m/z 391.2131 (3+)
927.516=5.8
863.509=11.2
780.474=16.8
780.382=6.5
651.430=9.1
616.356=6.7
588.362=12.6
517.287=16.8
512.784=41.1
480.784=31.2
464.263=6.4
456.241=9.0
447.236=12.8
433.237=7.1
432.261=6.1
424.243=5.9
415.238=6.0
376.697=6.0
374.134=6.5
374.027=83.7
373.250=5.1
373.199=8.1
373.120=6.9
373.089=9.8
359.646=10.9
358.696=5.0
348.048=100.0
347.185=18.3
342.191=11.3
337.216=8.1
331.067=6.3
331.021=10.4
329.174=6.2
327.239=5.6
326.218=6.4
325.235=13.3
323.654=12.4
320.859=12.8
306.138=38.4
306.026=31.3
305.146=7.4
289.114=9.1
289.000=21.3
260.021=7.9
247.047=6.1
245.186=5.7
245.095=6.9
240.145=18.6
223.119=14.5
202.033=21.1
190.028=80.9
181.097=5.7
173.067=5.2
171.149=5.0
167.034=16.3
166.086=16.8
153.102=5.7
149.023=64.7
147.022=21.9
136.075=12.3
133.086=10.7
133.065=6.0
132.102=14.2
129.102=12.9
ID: FPM(ox)EIRHLL, probability 0.90
Bond coverage: 6 of 8
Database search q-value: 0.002
Protein match: Signal transducer and activator of transcription 4 (STAT4, Q14765)
Precursor neutral mass: 1170.617 Da
Order not shown by the fragments: I5-H7
Explained peaks: 132.102 = y1, 245.186 = y2, 326.218 = y5++, 342.191 = y8+++, 432.261 = y7-CH4SO++, 464.263 = y7++, 480.784 = y8-CH4SO++, 512.784 = y8++, 651.430 = y5, 780.474 = y6, 863.509 = y7-CH4SO, 927.516 = y7

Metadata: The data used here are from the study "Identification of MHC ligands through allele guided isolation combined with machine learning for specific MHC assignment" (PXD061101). The sample was obtained from Homo sapiens. The study tests how the acetonitrile concentration used to elute MHC class I ligands from C18 cartridges changes which ligands are recovered, including modified peptides and allele-specific ligands. Immunoprecipitated MHC eluates from one cell line lysate were split and eluted with 5%, 20%, 35%, 50% acetonitrile or a sequential mix. The data also support a new MHC class I ligand prediction algorithm. Conditions of this sample: strain: LP-1; material: cell line MHC class I immunopeptides; extract: 50% acetonitrile C18 elution. These peptides were analyzed without prior protease digestion. Instrument: Q Exactive (fragmentation by HCD).